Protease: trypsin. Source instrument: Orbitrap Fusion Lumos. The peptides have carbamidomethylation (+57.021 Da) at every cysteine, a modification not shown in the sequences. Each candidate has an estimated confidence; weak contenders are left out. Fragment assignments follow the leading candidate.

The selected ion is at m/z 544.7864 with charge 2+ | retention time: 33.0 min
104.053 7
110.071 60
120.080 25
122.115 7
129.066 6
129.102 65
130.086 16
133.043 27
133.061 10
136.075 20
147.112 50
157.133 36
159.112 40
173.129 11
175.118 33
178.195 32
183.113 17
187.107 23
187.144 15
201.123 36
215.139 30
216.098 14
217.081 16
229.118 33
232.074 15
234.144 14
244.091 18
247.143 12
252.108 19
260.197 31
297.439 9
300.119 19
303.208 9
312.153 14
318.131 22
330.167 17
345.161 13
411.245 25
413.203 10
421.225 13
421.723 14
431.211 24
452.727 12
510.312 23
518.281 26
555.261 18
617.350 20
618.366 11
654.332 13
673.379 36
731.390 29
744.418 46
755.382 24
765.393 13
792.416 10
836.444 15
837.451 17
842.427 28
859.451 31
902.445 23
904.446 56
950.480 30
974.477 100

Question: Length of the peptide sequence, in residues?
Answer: The peptide has 9 residues.

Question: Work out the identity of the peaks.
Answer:
immonium H: 110.071
immonium C(cam): 133.043
immonium Y: 136.075
a2: 157.133
y1: 175.118
y4-NH3++: 247.143
b3: 345.161
y3: 411.245
y7++: 452.727
y4: 510.312
y5: 673.379
y6: 744.418
y7: 904.446

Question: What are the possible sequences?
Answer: ALCAYVVHR (95%)
Likely also present: IDQNVEELK, charge 2, m/z 544.28; its peaks: y1 147.112, b2 229.118, y2 260.197, y4 518.281, y5 617.350, y6 731.390, y7 859.451, y8 974.477